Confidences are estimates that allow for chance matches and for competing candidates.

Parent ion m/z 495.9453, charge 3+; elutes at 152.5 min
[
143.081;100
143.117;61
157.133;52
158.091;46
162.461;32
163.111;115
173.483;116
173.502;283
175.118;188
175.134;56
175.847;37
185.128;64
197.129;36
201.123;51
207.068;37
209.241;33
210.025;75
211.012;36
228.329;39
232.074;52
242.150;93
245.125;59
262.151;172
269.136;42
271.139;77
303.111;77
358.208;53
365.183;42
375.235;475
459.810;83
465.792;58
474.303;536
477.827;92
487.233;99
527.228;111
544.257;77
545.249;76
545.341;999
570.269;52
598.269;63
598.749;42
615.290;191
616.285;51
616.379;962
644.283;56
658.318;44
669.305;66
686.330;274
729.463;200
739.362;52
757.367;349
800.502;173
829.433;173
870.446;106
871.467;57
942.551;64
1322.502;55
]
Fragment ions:
ion	m/z
y_1	175.12
y_2	262.15
y_3	375.24
y_4	474.30
y_5	545.34
y_6	616.38
y_7	729.46
y_8	800.50
b_2	143.08
b_3	271.14
b_5	544.26
b_6	615.29
b_7	686.33
b_8	757.37
b_9	870.45
y_1-NH3	158.09
y_2-NH3	245.13
y_3-NH3	358.21
b_5-NH3	527.23
b_6-NH3	598.27
b_7-NH3	669.31
b_8-H2O	739.36
AL-CO internal	157.13
AL internal	185.13
LS internal	201.12
C[+57.0215]A internal	232.07
QL internal	242.15
C[+57.0215]AA internal	303.11
First choice: AAQLC[+57.0215]AAALAAVLSR [0.99]
PTMs: carbamidomethylation on C5; Calculated mass: 1484.8133 Da; Precursor mass error: +0.5 ppm; Bond coverage: 12 of 14; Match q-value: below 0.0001; Species: Mus musculus; Measured neutral mass: 1484.814 Da

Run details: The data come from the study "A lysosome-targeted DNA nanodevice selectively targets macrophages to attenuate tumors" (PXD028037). Species of origin: Mus musculus. Cells lysed in 4% sodium deoxycholate, reduced with DTT, alkylated with iodoacetamide, trypsin digested overnight, SDC removed by TFA precipitation, desalted on Oasis HLB µElution plate; LC-MS/MS on Orbitrap Fusion Lumos. Digestion enzyme: trypsin. Instrument: Orbitrap Fusion Lumos (fragmentation by HCD).